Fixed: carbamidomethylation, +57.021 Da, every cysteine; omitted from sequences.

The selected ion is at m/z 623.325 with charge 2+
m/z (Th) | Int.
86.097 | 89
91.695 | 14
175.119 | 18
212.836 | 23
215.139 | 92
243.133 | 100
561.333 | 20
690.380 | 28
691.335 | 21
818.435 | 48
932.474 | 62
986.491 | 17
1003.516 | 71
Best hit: IEANGAESISVR
Confidence in the match: 0.99
Competing matches: nothing close
Mods: none | Chemical formula: C51H88N16O20 | Matched intensity: 90% | Backbone bonds with an ion: 6 of 11 | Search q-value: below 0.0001 | Observed mass: 1244.635 Da
Peaks accounted for: 175.119 (y1), 561.333 (y5), 690.380 (y6), 818.435 (y8), 932.474 (y9), 1003.516 (y10), 243.133 (b2), 986.491 (y10-NH3), 215.139 (a2), 86.097 (Imm-L/I)

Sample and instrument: The sample derives from Microbacterium sp. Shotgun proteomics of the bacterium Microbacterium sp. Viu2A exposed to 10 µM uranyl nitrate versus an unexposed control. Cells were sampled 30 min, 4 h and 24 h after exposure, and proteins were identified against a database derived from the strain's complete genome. Experimental condition: strain: Viu2A. Enzymatic digestion was performed using trypsin. Which instrument? Q Exactive HF.